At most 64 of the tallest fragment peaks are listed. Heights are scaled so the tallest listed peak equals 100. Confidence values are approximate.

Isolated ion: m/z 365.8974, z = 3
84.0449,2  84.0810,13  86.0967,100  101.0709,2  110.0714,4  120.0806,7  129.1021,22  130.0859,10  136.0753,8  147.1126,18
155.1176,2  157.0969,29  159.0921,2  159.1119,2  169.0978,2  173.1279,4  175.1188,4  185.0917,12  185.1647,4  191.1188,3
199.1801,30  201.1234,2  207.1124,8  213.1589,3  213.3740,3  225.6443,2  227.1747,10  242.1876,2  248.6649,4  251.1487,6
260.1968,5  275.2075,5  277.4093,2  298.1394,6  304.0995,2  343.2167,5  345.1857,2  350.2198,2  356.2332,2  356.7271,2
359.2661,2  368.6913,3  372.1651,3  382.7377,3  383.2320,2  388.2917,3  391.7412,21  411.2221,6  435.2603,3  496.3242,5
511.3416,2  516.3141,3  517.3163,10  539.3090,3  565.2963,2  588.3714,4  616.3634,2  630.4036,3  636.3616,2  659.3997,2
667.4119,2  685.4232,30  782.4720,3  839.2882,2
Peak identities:
ion	m/z
y1 +K	147.1126
y2 +K	275.2075
y3 +I	388.2917
y5 +AE	588.3714
y6 +P	685.4232
y6^2	343.2167
y7 +P	782.4720
y7^2	391.7412
y8^2 +S	435.2603
b2 +LL	227.1747
y1-H2O	129.1021
y1-NH3	130.0859
y6-H2O	667.4119
y7-H2O^2	382.7377
y7-NH3^2	383.2320
a2	199.1801
internal SP-CO	157.0969
internal PA	169.0978
internal LS-CO	173.1279
internal SP	185.0917
internal LS	201.1234
internal IK	242.1876
internal PAE	298.1394
internal PAEI	411.2221
E-H2O immonium	84.0449
K-NH3 immonium	84.0810
L/I immonium	86.0967
Top candidate: LLSPPAEIKK
Confidence: confident, 99%
Mods: none
Chemical formula: C51H90N12O14
Intensity explained: 74%
Residues the ladder does not order: A6-E7

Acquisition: Material from Maribacter sp. MAR_2009_72 was analysed. The digest was prepared with trypsin. Fragment spectra were generated by HCD and measured on Q Exactive HF.